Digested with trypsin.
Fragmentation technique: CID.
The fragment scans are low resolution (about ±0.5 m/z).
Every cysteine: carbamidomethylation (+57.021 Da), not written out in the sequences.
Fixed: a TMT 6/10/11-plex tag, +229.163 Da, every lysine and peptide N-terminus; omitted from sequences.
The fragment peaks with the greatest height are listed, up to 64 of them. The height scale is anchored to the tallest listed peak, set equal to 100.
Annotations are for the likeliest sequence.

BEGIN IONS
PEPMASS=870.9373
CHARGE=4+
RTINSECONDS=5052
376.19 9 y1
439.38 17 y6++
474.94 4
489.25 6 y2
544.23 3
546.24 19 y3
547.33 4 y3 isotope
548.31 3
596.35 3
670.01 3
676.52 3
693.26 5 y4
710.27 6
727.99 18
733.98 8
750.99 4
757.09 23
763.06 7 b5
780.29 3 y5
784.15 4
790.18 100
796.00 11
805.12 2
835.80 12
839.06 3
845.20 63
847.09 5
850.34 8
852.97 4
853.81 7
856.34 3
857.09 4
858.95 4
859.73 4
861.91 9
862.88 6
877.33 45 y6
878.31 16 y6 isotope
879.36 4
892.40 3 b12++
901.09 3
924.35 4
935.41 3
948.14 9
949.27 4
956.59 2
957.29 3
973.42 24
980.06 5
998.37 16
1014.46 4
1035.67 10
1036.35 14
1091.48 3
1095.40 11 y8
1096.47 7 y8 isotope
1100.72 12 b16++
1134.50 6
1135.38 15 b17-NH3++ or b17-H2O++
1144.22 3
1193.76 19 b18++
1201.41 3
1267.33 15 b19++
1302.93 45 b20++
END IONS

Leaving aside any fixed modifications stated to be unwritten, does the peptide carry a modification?
Negative.

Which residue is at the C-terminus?
Lysine, K.

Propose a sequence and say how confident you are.
SEDDSAKFDSNEEDTASVFAPSFGLK
Est. probability: 99%

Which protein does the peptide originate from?
DNA topoisomerase 2-beta (Top2b, Q64511), residues 1444 to 1469.

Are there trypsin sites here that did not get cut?
1 left uncut: after K7.

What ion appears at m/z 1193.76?
m/z 1193.76: b18++, the first 18 residues (SEDDSAKFDSNEEDTASV), charge 2+.

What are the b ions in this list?
b5, b12, b16, b18, b19 and b20.